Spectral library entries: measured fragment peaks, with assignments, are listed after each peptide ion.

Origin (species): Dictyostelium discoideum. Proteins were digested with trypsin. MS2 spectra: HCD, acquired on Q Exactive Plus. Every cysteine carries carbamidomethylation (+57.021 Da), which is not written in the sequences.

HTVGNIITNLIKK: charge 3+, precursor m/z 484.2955
[127.111, 11%] [129.103, 65%](y1-H2O)
[130.086, 13%](y1-NH3) [136.075, 16%]
[141.102, 10%] [147.114, 18%](y1)
[157.061, 5%] [166.098, 5%]
[172.070, 5%](GN internal) [173.128, 5%](TV-CO internal)
[175.118, 13%] [178.053, 14%]
[195.087, 6%] [200.138, 4%](NI-CO internal)
[201.123, 10%](TV internal) [210.025, 11%]
[216.098, 45%](TN internal) [226.118, 13%]
[228.136, 4%](NI internal) [239.114, 35%](b2)
[242.186, 11%](IK internal) [244.093, 4%]
[246.155, 4%] [257.198, 5%](y2-H2O)
[260.195, 5%] [272.126, 5%]
[275.208, 33%](y2) [276.145, 4%]
[289.159, 5%] [311.668, 5%](b6^2)
[329.182, 49%](ITN internal) [341.219, 5%](NII internal)
[358.737, 4%](y6^2) [388.291, 6%](y3)
[392.713, 4%] [395.206, 14%](b4)
[398.706, 21%] [414.271, 6%]
[415.230, 13%] [415.281, 6%](y7^2)
[418.737, 5%](b8^2) [442.267, 14%](NIIT internal)
[478.295, 55%](prec-H2O^3) [491.232, 20%](b5-H2O)
[501.377, 9%](y4) [509.247, 100%](b5)
[513.229, 16%] [533.267, 4%]
[550.839, 10%] [568.263, 5%]
[576.324, 6%] [594.336, 17%](a6)
[595.330, 10%] [604.320, 30%](b6-H2O)
[606.888, 4%](y11^2) [615.420, 15%](y5)
[622.331, 81%](b6) [628.312, 5%]
[644.271, 5%] [657.417, 6%](y12^2)
[694.393, 5%] [716.467, 96%](y6)
[735.412, 5%](b7) [829.554, 15%](y7)
Probability: 99%

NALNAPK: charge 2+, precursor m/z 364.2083
[129.095, 5%] [129.102, 75%](y1-H2O)
[130.086, 30%](y1-NH3) [136.076, 8%]
[140.082, 6%] [141.065, 25%]
[141.101, 4%] [147.113, 43%](y1)
[149.023, 30%] [154.122, 5%]
[157.133, 19%](AL-CO internal) [158.082, 5%]
[158.093, 88%](a2) [175.119, 36%]
[185.130, 14%](AL internal) [186.087, 30%](b2)
[195.112, 8%] [207.031, 8%]
[215.139, 26%] [215.932, 5%]
[223.107, 5%] [226.156, 23%](y2-H2O)
[228.135, 6%](LN internal) [237.124, 17%]
[240.134, 6%] [243.134, 26%]
[244.165, 100%](y2) [251.047, 30%]
[254.154, 5%] [260.441, 4%]
[265.119, 20%] [299.171, 11%](b3)
[307.189, 5%](y6^2) [312.184, 6%]
[315.203, 23%](y3) [317.663, 5%]
[326.178, 6%] [346.225, 5%]
[347.182, 44%] [349.837, 6%]
[355.235, 21%] [355.697, 6%](prec-NH3^2)
[369.225, 80%] [379.161, 6%]
[384.187, 6%] [412.221, 10%](y4-NH3)
[429.247, 40%](y4) [484.254, 23%](b5)
[542.330, 91%](y5) [613.357, 29%]
[614.369, 6%] [623.351, 61%]
Probability: 99%

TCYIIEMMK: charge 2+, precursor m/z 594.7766
[129.103, 24%](y1-H2O) [130.087, 19%](y1-NH3)
[133.042, 4%](imm C(cam)) [133.086, 4%]
[136.076, 65%](imm Y) [143.117, 10%]
[145.096, 14%] [147.113, 29%](y1)
[155.081, 8%] [157.133, 9%]
[159.091, 3%] [171.076, 4%]
[175.118, 9%] [178.053, 20%]
[183.149, 24%] [185.128, 4%]
[199.180, 12%](II-CO internal) [210.025, 19%]
[211.145, 7%] [215.138, 10%](IE-CO internal)
[227.049, 22%] [227.175, 4%](II internal)
[228.134, 3%] [234.091, 26%](a2)
[243.133, 17%](IE internal) [249.159, 19%](YI-CO internal)
[261.091, 4%](EM internal) [262.086, 95%](b2)
[277.154, 18%](YI internal) [278.154, 22%](y2)
[285.008, 3%] [296.105, 14%](CY-CO internal)
[324.101, 4%](CY internal) [334.138, 12%]
[355.068, 3%] [356.070, 4%]
[356.217, 13%](IIE internal) [374.174, 11%](IEM internal)
[409.194, 22%](y3) [414.271, 11%]
[425.147, 21%](b3) [437.185, 3%](CYI internal)
[501.283, 11%] [501.789, 58%]
[519.280, 9%](YIIE internal) [520.226, 8%](b4-H2O)
[523.319, 3%] [536.240, 4%]
[538.237, 35%](b4) [544.252, 11%](y8^2)
[557.295, 3%] [576.342, 4%]
[585.787, 4%] [651.320, 41%](b5)
[691.387, 3%] [764.403, 44%](y6)
[791.434, 9%] [792.438, 15%]
[912.499, 4%] [927.469, 100%](y7)
[929.461, 8%] [1002.557, 4%]
[1003.574, 3%] [1087.489, 3%](y8)
Probability: 99%

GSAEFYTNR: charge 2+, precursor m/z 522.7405
[127.050, 6%](b2-H2O) [129.102, 16%]
[130.086, 4%] [131.081, 5%](SA-CO internal)
[136.076, 29%](imm Y) [145.061, 11%](b2)
[147.112, 4%] [153.066, 13%]
[158.093, 8%](y1-NH3) [159.077, 8%](SA internal)
[170.092, 4%] [173.092, 12%](AE-CO internal)
[175.119, 23%](y1) [183.113, 4%]
[197.128, 4%] [198.087, 46%](b3-H2O)
[201.087, 28%](AE internal) [201.124, 7%]
[210.025, 4%] [215.139, 4%]
[216.098, 12%](b3) [228.134, 6%]
[231.113, 6%] [249.123, 5%](EF-CO internal)
[255.109, 4%] [270.145, 5%]
[272.136, 10%](y2-NH3) [277.118, 5%](EF internal)
[283.144, 7%] [289.161, 9%](y2)
[296.124, 8%] [317.145, 10%](a4)
[327.130, 9%](b4-H2O) [345.141, 17%](b4)
[348.155, 5%](AEF internal) [356.158, 4%]
[359.204, 6%] [363.203, 5%]
[373.184, 6%](y3-NH3) [379.714, 9%]
[390.209, 41%](y3) [391.204, 9%]
[414.222, 12%] [423.228, 6%]
[450.714, 9%](y7^2) [464.213, 5%](a5)
[474.200, 6%](b5-H2O) [492.208, 11%](b5)
[504.733, 4%] [513.734, 18%](prec-H2O^2)
[514.225, 7%](prec-NH3^2) [515.294, 4%]
[536.251, 5%](y4-NH3) [553.273, 80%](y4)
[590.325, 10%] [602.326, 12%]
[661.364, 6%] [673.365, 12%]
[700.341, 100%](y5) [758.417, 10%]
[811.375, 7%](y6-H2O) [829.385, 35%](y6)
[845.451, 7%] [900.423, 15%](y7)
Probability: 99%